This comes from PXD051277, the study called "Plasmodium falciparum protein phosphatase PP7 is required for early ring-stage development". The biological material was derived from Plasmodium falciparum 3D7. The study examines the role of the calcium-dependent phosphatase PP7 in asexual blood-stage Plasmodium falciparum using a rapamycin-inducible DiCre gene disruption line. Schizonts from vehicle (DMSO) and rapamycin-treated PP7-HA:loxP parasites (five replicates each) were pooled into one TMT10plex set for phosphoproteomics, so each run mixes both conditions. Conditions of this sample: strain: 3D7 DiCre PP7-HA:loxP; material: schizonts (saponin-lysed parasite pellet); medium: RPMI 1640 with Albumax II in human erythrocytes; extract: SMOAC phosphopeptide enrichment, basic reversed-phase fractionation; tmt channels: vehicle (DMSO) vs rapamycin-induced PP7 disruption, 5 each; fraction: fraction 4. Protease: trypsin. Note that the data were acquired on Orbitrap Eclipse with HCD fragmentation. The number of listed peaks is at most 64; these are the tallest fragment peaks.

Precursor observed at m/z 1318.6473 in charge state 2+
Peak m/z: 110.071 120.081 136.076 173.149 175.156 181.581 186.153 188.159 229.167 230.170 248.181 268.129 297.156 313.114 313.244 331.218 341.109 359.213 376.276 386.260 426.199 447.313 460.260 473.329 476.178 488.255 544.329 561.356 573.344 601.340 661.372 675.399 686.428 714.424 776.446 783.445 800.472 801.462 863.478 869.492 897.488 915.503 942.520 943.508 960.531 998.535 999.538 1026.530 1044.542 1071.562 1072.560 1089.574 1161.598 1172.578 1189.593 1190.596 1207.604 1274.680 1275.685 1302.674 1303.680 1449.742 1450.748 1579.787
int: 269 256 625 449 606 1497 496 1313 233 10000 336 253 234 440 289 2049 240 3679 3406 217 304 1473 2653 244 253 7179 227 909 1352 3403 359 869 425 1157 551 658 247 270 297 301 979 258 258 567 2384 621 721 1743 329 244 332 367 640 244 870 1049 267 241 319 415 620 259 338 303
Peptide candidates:
- (+229.16)-EELLS(+79.97)NEYLFEPSTNNAK(+229.16) 0.95
Modified residues: a TMT 6/10/11-plex tag on the N-terminus, phosphorylation on S5 and a TMT 6/10/11-plex tag on K18
Calculated mass: 2635.2824 Da
Intensity explained: 80%
Bonds covered: 12 of 17
From protein: Chloroquine resistance marker protein (PF3D7_1343800, C0H5G6)
Taxon: Plasmodium falciparum
Neutral mass: 2635.280 Da
Order not fixed by the main ion series: S5-F10
Fragment ions: 376.28 -> y1, 447.31 -> y2, 561.36 -> y3, 675.40 -> y4, 776.45 -> y5, 863.48 -> y6, 960.53 -> y7, 1089.57 -> y8, 359.21 -> b1, 488.26 -> b2, 601.34 -> b3, 714.42 -> b4, 544.33 -> y3-NH3, 942.52 -> y7-H2O, 943.51 -> y7-NH3, 1071.56 -> y8-H2O, 783.45 -> b5-H3PO4, 897.49 -> b6-H3PO4, 1026.53 -> b7-H3PO4, 1189.59 -> b8-H3PO4, 1302.67 -> b9-H3PO4, 1449.74 -> b10-H3PO4, 331.22 -> a1, 460.26 -> a2, 573.34 -> a3, 686.43 -> a4, 120.08 -> immonium F, 136.08 -> immonium Y, 230.17 -> whole tag, 1190.60 -> b8-H3PO4 iso1, 1303.68 -> b9-H3PO4 iso1, 1450.75 -> b10-H3PO4 iso1